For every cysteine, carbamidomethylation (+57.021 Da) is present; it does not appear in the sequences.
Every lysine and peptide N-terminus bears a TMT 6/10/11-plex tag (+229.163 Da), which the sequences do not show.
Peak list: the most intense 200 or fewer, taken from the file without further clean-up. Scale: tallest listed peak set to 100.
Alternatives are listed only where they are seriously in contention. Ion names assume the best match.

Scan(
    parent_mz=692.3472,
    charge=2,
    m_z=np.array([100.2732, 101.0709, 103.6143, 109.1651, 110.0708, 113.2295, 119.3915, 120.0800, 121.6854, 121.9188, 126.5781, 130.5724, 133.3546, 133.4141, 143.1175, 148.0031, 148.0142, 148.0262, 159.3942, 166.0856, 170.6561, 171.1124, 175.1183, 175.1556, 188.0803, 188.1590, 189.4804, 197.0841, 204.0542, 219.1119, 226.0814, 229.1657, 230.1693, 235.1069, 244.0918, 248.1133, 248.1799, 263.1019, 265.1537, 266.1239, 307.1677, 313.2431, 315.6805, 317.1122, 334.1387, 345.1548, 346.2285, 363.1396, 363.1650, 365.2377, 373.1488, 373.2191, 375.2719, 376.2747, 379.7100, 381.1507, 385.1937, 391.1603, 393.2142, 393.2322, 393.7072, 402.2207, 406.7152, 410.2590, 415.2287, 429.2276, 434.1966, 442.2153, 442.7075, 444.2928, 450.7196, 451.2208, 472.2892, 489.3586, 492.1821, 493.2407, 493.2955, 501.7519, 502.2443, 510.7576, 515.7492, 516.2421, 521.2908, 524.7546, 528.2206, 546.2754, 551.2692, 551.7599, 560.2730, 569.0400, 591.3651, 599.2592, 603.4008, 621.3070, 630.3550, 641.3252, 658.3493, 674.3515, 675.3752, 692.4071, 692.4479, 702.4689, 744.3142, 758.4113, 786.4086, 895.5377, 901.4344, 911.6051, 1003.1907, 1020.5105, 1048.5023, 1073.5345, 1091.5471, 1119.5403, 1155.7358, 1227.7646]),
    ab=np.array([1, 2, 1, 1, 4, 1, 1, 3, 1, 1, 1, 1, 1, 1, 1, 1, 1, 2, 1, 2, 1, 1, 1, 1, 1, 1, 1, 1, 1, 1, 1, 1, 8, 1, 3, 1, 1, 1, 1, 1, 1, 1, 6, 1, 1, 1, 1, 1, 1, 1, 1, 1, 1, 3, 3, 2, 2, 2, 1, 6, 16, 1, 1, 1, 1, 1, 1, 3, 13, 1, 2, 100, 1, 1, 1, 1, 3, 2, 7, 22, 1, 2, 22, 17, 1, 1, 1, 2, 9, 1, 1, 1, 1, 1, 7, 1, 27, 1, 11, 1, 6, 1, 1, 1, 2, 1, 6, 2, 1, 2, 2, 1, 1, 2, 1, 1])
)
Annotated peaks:
166.09  y1
265.15  y2
393.23  b1
521.29  b2
658.35  b3
786.41  b4
393.71  b4^2+
901.43  b5
451.22  b5^2+
1048.50  b6
524.75  b6^2+
1119.54  b7
560.27  b7^2+
641.33  b3-17
385.19  b4-17^2+
442.22  b5-18^2+
442.71  b5-17^2+
515.75  b6-18^2+
516.24  b6-17^2+
551.27  b7-18^2+
551.76  b7-17^2+
365.24  a1
493.30  a2
630.36  a3
758.41  a4
1020.51  a6
1091.55  a7
143.12  internal AV-28
171.11  internal AV
219.11  internal FA
235.11  internal DF-28
244.09  internal QD
263.10  internal DF
266.12  internal QH
334.14  internal DFA
381.15  internal HQD
391.16  internal QDF
528.22  internal HQDF
101.07  immonium Q
110.07  immonium H
120.08  immonium F
230.17  intact tag
Rank 1: YQHQDFAVF
Reliability: very strong
Also possible: none close
Matched intensity: 72%; Source protein: Quinone oxidoreductase-like protein 2 (Cryzl2, Q3UNZ8); Protein's organism: Mus musculus; Neutral mass: 1382.680 Da; Specificity: one end was not made by the enzyme; Residues the ladder does not order: none

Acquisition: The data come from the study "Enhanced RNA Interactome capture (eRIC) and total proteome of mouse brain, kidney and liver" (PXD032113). The sample derives from Mus musculus. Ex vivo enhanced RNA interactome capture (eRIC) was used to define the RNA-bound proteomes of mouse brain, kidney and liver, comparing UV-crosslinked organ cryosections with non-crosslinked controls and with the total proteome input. Recorded for this sample: strain: C57BL/6J; genotype: wild type. Digestion was done with trypsin. Instrument of acquisition: Orbitrap Fusion Lumos.